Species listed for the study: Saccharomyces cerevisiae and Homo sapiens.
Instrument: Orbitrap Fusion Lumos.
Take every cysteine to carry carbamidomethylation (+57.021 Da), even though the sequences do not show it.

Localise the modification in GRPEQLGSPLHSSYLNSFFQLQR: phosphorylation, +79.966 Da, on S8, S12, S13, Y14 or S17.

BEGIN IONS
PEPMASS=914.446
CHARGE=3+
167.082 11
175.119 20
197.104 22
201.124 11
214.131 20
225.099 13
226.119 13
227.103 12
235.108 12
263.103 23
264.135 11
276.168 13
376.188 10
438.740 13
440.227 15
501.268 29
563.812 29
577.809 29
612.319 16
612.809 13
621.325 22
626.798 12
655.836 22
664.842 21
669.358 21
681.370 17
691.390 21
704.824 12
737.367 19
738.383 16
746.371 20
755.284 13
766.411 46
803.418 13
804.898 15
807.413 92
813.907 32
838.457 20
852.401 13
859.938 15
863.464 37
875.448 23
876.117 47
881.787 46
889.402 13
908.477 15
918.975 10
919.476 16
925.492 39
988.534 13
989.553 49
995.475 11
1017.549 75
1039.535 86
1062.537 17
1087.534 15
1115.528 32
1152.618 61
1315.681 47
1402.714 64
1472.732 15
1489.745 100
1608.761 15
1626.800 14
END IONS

The modification is placed on S8, which gives GRPEQLGS[Phospho]PLHSSYLNSFFQLQR. y13++ at 813.907, b10 at 1115.528 and y12 at 1489.745 can be explained by S8 but not by S12. ion(s): y13++ at 813.907, y11 at 1402.714 and y12 at 1489.745 | fits: S8 | does not fit: S13. Compatible with y10 at 1315.681, y11 at 1402.714 and y12 at 1489.745: S8. Not compatible: Y14.

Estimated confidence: 0.99
Assigned peaks: y1 +R at 175.119, y5 at 691.390, y6 +F at 838.457, y7 +S at 925.492, y8 +N at 1039.535, y9 +L at 1152.618, y10 +Y at 1315.681, y11 +S at 1402.714, y12 +S at 1489.745, y13 +H at 1626.800, y13++ at 813.907, y15++ +PL at 918.975, y18++ +LGS[Phospho] at 1087.534, b2 +GR at 214.131, b4 +PE at 440.227, b6 +QL at 681.370, b10 at 1115.528, b11++ +H at 626.798, y12-NH3 at 1472.732, y13-H2O++ at 804.898, b2-NH3 at 197.104, b8-H3PO4 at 807.413, b10-H3PO4 at 1017.549, b11-H3PO4++ at 577.809, b12-H3PO4++ at 621.325, b13-H3PO4++ at 664.842, b13-H2O++ at 704.824, b14-H3PO4++ at 746.371, b16-H3PO4++ at 859.938, prec-H3PO4+++ at 881.787, HS internal at 225.099, PE internal at 227.103, SF internal at 235.108, y15++ M+1 at 919.476